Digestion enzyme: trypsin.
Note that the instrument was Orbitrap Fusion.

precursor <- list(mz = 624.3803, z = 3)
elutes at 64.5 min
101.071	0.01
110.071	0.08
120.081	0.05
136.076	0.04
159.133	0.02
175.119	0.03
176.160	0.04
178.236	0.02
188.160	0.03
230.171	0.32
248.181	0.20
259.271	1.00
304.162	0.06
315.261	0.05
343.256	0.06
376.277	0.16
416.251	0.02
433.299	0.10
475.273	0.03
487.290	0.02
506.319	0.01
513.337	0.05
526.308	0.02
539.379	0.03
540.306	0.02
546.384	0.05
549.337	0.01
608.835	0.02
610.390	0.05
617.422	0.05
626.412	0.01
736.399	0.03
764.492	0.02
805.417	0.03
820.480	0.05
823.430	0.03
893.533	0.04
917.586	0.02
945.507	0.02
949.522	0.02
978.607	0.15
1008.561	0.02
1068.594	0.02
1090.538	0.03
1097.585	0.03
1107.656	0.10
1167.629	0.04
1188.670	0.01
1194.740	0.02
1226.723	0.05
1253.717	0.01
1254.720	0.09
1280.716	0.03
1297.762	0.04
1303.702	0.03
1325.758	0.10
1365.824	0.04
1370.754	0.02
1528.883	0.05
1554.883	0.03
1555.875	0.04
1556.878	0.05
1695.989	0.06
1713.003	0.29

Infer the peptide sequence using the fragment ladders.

The precursor ion at m/z 624.3803 carries charge 3+, so its neutral mass is 1870.119 Da.

y series, read from the C-terminus, starting from water plus a proton (19.018):
y1 376.277: +357.259 = K(+229.16)
y2 433.299: +57.022 = G
y3 546.384: +113.085 = L/I
y4 617.422: +71.038 = A
y5 764.492: +147.070 = F
y6 893.533: +129.041 = E
y7 1008.561: +115.028 = D
y8 1365.824: +357.263 = K(+229.16)
y9 1528.883: +163.059 = Y
Subtracting the last y ion from MH+: 342.24 = L/I with the terminal +229.16

The b ions, taken from the N-terminus, build up from a proton (1.007):
b1 343.256: +342.249 = L/I with the terminal +229.16
b2 506.319: +163.063 = Y
b4 978.607: +472.288 = a gap consistent with D + K(+229.16)
b5 1107.656: +129.049 = E
b6 1254.720: +147.064 = F
b7 1325.758: +71.038 = A
MH+ - H2O - last b ion: 527.36 = a gap, not read here

The peptide assignment is (+229.16)-LYK(+229.16)DEFAIGK(+229.16), for which the calculated mass is 1870.117 Da. These steps cannot tell L from I.

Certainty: near certain, 99%
What each peak is:
imm(F): 120.081
imm(Y): 136.076
cleaved tag: 230.171
a1: 315.261
b1: 343.256
y1: 376.277
y2: 433.299
b2: 506.319
y3: 546.384
y4: 617.422
y5: 764.492
y6: 893.533
b4: 978.607
y7: 1008.561
b5: 1107.656
a6: 1226.723
b6: 1254.720
a7: 1297.762
b7: 1325.758
y8: 1365.824
y9: 1528.883